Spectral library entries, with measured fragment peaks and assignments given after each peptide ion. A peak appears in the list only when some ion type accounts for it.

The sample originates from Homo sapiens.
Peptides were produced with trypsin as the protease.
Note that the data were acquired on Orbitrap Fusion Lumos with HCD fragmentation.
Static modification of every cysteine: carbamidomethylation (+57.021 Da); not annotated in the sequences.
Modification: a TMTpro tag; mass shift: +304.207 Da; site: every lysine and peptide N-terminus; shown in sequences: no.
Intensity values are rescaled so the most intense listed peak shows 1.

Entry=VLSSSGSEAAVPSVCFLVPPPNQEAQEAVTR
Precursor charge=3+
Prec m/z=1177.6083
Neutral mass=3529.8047
m/e | Height | ion
266.150 | 0.06 | int(VPS-H2O)
284.160 | 0.04 | int(VPS)
308.106 | 0.09 | int(CF)
404.282 | 0.08 | b1
421.190 | 0.12 | int(CFL)
444.191 | 0.09 | int(PSVC)
517.366 | 0.08 | b2
520.258 | 0.05 | int(VCFL)
591.259 | 0.07 | int(PSVCF)
604.398 | 0.06 | b3
670.333 | 0.31 | y12²⁺
691.430 | 0.05 | b4
704.343 | 0.10 | int(PSVCFL)
718.859 | 0.40 | y13²⁺
719.361 | 0.40 | y13²⁺ 13C
774.409 | 0.05 | y7
835.484 | 0.05 | b6
922.515 | 0.04 | b7
1051.558 | 0.09 | b8
1122.594 | 0.17 | b9
1193.631 | 0.43 | b10
1242.605 | 0.11 | y11
1264.705 | 0.05 | a11
1292.700 | 0.69 | b11
1339.658 | 0.08 | y12
1419.687 | 0.05 | y13-NH3
1436.710 | 0.91 | y13
1437.713 | 1.00 | y13 13C
1535.779 | 0.05 | y14
1536.781 | 0.05 | y14 13C
END
How sure: 99%